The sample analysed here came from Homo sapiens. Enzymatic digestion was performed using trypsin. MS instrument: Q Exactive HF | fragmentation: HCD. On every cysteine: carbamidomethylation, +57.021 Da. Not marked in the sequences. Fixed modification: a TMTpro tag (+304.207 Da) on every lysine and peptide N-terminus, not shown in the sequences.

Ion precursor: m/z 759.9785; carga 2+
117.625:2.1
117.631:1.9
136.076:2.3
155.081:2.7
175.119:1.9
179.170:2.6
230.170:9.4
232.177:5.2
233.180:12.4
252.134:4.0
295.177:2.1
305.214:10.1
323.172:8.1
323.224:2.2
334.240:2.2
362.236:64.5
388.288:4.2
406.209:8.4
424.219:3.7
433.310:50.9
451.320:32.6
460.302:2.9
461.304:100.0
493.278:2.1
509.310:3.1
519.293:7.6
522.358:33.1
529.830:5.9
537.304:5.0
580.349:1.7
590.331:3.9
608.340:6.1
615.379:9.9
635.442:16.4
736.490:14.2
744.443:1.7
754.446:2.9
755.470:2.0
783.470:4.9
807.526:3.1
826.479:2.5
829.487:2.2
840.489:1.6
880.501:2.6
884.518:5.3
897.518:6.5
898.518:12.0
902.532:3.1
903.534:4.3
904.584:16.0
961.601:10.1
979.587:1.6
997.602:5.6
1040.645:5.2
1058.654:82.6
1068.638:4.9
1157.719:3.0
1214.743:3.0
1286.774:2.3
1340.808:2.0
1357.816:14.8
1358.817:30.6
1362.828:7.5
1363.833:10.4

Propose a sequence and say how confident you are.
- GVPGPATLAK (99%)

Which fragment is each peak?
[(155.081, "internal PG"), (252.134, "internal PGP"), (305.214, "tag ion"), (323.172, "internal PGPA"), (334.240, "a1"), (362.236, "b1"), (424.219, "internal PGPAT"), (433.310, "a2"), (451.320, "y1"), (461.304, "b2"), (522.358, "y2"), (529.830, "y8^2+"), (537.304, "internal PGPATL"), (615.379, "b4"), (635.442, "y3"), (736.490, "y4"), (755.470, "a6"), (783.470, "b6"), (807.526, "y5"), (884.518, "b7"), (904.584, "y6"), (961.601, "y7"), (979.587, "b8-18"), (997.602, "b8"), (1040.645, "y8-18"), (1058.654, "y8"), (1068.638, "b9"), (1157.719, "y9")]

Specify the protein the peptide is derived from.
FLYWCH family member 2 (FLYWCH2, Q96CP2), residues 69 to 78.